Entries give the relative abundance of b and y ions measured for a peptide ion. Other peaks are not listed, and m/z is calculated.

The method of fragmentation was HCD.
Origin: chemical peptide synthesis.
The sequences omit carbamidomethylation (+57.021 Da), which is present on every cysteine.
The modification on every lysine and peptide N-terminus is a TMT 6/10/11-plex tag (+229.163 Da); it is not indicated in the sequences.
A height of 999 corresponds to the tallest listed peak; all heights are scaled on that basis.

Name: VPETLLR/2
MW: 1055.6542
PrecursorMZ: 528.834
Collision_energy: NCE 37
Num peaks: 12
175.119 569 y1
288.203 31 y2
329.239 645 b1
364.719 15 y6 2+
401.287 31 y3
502.335 230 y4
555.334 154 b3
631.377 31 y5
656.382 338 b4
728.430 999 y6
769.466 338 b5
882.550 123 b6

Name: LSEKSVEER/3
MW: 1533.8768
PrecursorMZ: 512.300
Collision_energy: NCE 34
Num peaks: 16
175.119 430 y1
304.162 849 y2
343.254 70 b1
430.286 10 b2
433.204 10 y3
458.797 80 b4 2+
488.785 90 y6 2+
502.313 200 b5 2+
532.273 10 y4
551.847 260 b6 2+
553.306 20 y7 2+
559.329 30 b3
596.822 130 y8 2+
616.369 999 b7 2+
619.305 20 y5
680.890 360 b8 2+

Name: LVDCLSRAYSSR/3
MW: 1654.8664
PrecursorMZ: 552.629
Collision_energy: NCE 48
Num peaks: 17
175.119 929 y1
262.151 120 y2
343.254 729 b1
349.183 180 y3
370.196 30 y6 2+
413.712 20 y7 2+
442.323 390 b2
512.246 200 y4
537.302 130 b7 2+
550.269 240 y9 2+
557.350 999 b3
572.821 30 b8 2+
583.283 390 y5
717.380 270 b4
741.385 20 b11 2+
830.464 40 b5
917.496 20 b6